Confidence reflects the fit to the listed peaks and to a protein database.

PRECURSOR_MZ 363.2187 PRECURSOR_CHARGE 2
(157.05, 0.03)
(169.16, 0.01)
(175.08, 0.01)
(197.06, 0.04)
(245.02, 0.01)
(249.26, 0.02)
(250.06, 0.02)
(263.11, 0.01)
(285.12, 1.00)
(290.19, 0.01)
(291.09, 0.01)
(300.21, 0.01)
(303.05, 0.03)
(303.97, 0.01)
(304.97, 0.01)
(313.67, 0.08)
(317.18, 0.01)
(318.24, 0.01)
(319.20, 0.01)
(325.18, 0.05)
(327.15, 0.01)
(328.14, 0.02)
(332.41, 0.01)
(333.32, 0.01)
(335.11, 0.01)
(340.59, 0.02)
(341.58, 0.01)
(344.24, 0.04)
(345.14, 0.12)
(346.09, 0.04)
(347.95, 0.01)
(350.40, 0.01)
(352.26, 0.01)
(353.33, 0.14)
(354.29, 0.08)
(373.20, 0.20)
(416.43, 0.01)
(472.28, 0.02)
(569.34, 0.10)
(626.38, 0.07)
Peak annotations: 373.20 [y3 +PTR] | 569.34 [y5 +PV] | 285.12 [y5^2+] | 626.38 [y6 +G] | 313.67 [y6^2+] | 157.05 [b2 +VG] | 353.33 [b4 +PV] | 325.18 [a4]
Potential peptides: {"VGPVPTR": "99%"}
Share of listed intensity explained: 71%
Bond coverage: 3 of 6
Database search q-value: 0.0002
Protein's organism: Haloferax volcanii
Precursor neutral mass: 724.423 Da
Order not fixed by the main ion series: P3-V4, P5-R7

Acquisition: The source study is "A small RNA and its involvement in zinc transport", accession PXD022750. Sample organism: Haloferax volcanii. Sample conditions: strain: H66; genotype: wild type; material: cells; extract: cytosolic fraction; medium: Hv-Ca medium with uracil; time: exponential phase (OD650 0.6-0.74). The protein sample was treated with trypsin for digestion. Acquisition details: instrument LTQ Orbitrap Velos, fragmentation CID. Fragment masses are of low resolution, good to about 0.5 m/z.